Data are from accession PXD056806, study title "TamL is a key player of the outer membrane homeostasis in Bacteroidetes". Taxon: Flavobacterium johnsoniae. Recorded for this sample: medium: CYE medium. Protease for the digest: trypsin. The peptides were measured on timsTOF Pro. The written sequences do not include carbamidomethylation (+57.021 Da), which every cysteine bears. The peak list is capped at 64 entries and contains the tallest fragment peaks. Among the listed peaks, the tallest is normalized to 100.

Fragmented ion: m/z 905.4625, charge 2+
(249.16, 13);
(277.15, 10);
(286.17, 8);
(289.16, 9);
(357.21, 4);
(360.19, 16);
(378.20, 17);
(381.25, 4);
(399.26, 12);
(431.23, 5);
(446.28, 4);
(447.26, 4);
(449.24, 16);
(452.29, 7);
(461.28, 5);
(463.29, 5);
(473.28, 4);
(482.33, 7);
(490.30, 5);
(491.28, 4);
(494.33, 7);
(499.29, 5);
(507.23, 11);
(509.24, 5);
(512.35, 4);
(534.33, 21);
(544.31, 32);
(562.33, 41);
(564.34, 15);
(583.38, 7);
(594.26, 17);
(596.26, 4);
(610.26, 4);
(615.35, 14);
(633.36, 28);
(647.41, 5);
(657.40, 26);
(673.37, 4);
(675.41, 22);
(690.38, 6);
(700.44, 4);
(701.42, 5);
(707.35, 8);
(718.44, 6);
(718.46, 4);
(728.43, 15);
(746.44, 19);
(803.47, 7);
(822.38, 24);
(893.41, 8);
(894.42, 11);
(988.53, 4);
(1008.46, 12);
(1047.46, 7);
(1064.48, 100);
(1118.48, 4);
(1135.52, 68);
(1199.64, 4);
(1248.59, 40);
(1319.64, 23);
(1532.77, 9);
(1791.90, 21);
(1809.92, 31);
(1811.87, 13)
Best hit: LYTLALAGNADLSSMNR
Probability: 0.75
Competing matches: LYTLALAGNADLSAM[Oxidation]NR, 0.25
Precursor neutral mass: 1808.910 Da
Marked peaks (first sequence): y10 at 1064.48; y11 at 1135.52; b5 at 562.33; y12 at 1248.59; b5-H2O at 544.31; prec at 1809.92; b6-H2O at 657.40; y7 at 822.38; y13 at 1319.64; b6 at 675.41; b7 at 746.44; b3 at 378.20; y5 at 594.26; int YTLA at 449.24; b3-H2O at 360.19; b7-H2O at 728.43; a2 at 249.16; int TLAL at 399.26; y4 at 507.23; b2 at 277.15; y2 at 289.16; y8 at 893.41; y6 at 707.35; int TLA at 286.17; b8 at 803.47; y10-NH3 at 1047.46; a7 at 718.44; a6 at 647.41; a4 at 463.29; b4 at 491.28; b10 at 988.53; b12-NH3 at 1199.64; y11-NH3 at 1118.48; b4-H2O at 473.28